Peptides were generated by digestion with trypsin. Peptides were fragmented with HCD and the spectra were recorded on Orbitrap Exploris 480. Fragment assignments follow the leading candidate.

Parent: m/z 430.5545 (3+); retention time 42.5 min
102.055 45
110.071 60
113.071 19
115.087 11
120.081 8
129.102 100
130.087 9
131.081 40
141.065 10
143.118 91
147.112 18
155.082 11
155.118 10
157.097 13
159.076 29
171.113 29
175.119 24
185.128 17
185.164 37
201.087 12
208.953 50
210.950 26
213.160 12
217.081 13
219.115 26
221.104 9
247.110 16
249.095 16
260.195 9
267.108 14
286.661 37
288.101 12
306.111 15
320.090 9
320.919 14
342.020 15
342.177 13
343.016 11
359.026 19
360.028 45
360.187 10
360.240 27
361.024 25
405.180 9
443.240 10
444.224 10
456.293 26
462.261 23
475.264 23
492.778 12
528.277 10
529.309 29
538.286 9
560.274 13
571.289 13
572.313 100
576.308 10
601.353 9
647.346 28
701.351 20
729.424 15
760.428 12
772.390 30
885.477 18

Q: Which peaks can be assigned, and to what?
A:
* 147.11 = y1 +K
* 475.26 = y4 +DGR
* 572.31 = y5 +P
* 286.66 = y5^2
* 701.35 = y6 +E
* 772.39 = y7 +A
* 885.48 = y8 +L
* 443.24 = y8^2
* 492.78 = y9^2 +V
* 159.08 = b2 +GT
* 306.11 = b3 +M(ox)
* 405.18 = b4 +V
* 129.10 = y1-H2O
* 130.09 = y1-NH3
* 342.18 = y6-H2O^2
* 141.07 = b2-H2O
* 288.10 = b3-H2O
* 571.29 = b6-H2O
* 131.08 = a2
* 102.06 = imm E

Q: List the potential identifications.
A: GTM(ox)VLAEPDGRK
Probability: 99%

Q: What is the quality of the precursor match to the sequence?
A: Referenced to the computed m/z of 430.5555, the error is -2.2 ppm.

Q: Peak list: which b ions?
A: b2, b3 and b4.

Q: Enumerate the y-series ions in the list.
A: y1, y4, y5, y6, y7, y8 and y9.